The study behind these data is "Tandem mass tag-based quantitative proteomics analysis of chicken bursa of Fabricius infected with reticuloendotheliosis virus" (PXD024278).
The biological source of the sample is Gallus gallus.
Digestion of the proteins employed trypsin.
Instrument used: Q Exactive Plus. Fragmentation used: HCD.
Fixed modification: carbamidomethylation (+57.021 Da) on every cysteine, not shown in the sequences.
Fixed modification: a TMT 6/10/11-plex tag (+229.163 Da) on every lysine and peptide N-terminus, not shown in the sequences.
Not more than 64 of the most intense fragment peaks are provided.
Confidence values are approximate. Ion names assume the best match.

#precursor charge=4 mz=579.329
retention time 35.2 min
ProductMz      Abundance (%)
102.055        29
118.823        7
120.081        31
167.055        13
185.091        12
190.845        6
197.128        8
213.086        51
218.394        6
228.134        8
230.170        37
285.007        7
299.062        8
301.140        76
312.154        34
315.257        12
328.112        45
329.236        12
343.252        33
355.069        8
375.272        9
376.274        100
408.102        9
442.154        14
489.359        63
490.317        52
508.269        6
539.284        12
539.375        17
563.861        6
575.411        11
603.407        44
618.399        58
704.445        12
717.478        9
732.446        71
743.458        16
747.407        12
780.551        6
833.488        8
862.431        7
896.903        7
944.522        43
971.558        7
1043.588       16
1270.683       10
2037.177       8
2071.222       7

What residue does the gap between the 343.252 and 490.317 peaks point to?
Observed difference: 147.065. Matching residue: phenylalanine (F). Residue mass: 147.068.

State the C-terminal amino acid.
Lysine (K).

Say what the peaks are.
376.27 = y(1) | 489.36 = y(2) | 618.40 = y(3) | 717.48 = y(4) | 343.25 = b(1) | 490.32 = b(2) | 603.41 = b(3) | 732.45 = b(4) | 944.52 = b(6) | 1043.59 = b(7) | 315.26 = a(1) | 575.41 = a(3) | 185.09 = internal PD-CO | 213.09 = internal PD | 228.13 = internal IN | 312.15 = internal PDV | 328.11 = internal PDD | 442.15 = internal NPDD | 539.28 = internal PDVIN | 102.06 = imm E | 120.08 = imm F | 230.17 = cleaved tag

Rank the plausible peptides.
LFLEPDVINPDDVELK
Probability correct: 0.99
Could also be: nothing close

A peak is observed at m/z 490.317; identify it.
The ion at m/z 490.317 is b(2), corresponding to the first 2 residues (LF), charge 1+.

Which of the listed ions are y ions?
y1, y2, y3 and y4.

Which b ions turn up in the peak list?
b1, b2, b3, b4, b6 and b7.

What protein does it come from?
Flap endonuclease 1 (FEN1, Q5ZLN4), residues 282 to 297.